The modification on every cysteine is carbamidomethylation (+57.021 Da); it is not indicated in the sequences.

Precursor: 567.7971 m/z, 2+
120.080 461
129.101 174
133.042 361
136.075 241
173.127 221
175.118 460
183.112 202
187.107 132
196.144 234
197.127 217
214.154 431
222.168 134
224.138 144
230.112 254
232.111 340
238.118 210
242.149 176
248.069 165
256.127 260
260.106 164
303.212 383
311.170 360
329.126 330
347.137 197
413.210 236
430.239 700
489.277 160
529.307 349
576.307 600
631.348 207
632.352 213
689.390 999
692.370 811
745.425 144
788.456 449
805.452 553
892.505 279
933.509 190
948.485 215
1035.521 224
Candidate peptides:
1) VSCVLSSNLR (confidence 99%)
Modified residues: only the fixed ones; Precursor mass error: -5.9 ppm; Intensity explained: 33%; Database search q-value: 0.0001; Measured neutral mass: 1133.580 Da; Stretches of unproven order: S7-L9
Fragment assignments:
120.080 461 unassigned
129.101 174 unassigned
133.042 361 imm(C(cam))
136.075 241 unassigned
173.127 221 unassigned
175.118 460 y1
183.112 202 unassigned
187.107 132 b2
196.144 234 unassigned
197.127 217 unassigned
214.154 431 unassigned
222.168 134 unassigned
224.138 144 unassigned
230.112 254 unassigned
232.111 340 unassigned
238.118 210 unassigned
242.149 176 unassigned
248.069 165 unassigned
256.127 260 unassigned
260.106 164 unassigned
303.212 383 unassigned
311.170 360 unassigned
329.126 330 b3-18
347.137 197 b3
413.210 236 unassigned
430.239 700 unassigned
489.277 160 y4
529.307 349 unassigned
576.307 600 y5
631.348 207 unassigned
632.352 213 unassigned
689.390 999 y6
692.370 811 unassigned
745.425 144 unassigned
788.456 449 y7
805.452 553 unassigned
892.505 279 unassigned
933.509 190 unassigned
948.485 215 y8
1035.521 224 y9

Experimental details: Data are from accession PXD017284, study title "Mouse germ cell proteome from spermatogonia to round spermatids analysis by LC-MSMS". Sample origin: Mus musculus. Digestion protease: trypsin. Instrument: Q Exactive HF; fragmentation: HCD.